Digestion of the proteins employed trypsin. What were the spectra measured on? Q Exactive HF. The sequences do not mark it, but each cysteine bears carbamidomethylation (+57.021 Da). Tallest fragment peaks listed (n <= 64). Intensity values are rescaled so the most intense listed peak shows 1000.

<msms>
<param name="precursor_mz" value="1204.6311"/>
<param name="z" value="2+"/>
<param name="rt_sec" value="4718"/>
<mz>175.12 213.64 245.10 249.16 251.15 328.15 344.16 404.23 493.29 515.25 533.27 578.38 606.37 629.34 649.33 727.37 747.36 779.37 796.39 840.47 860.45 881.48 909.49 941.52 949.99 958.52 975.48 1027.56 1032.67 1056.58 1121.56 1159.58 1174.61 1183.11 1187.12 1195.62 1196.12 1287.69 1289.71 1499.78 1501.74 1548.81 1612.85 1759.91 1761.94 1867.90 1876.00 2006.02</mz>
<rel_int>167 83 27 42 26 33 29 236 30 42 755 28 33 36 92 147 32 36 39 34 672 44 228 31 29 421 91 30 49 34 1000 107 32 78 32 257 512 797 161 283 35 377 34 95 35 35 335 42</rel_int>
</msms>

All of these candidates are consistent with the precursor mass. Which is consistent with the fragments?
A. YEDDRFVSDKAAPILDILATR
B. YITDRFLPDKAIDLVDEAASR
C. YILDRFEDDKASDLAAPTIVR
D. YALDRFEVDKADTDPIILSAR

B
Matches among the b and y ions: 1 for A, 18 for B, 1 for C and 1 for D.

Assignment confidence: confident, 99%
Labelled peaks: 175.12 y(1); 404.23 y(4); 533.27 y(5); 747.36 y(7); 860.45 y(8); 975.48 y(9); 1159.58 y(11); 1287.69 y(12); 1499.78 y(14); 1612.85 y(15); 1759.91 y(16); 958.52 y(17)++; 649.33 b(5); 796.39 b(6); 909.49 b(7); 1121.56 b(9); 1548.81 b(13); 1876.00 b(16); 515.25 y(5)-H2O; 949.99 y(17)-NH3++; 779.37 b(6)-NH3; 249.16 a(2); 1195.62 p-H2O++; 1196.12 p-NH3++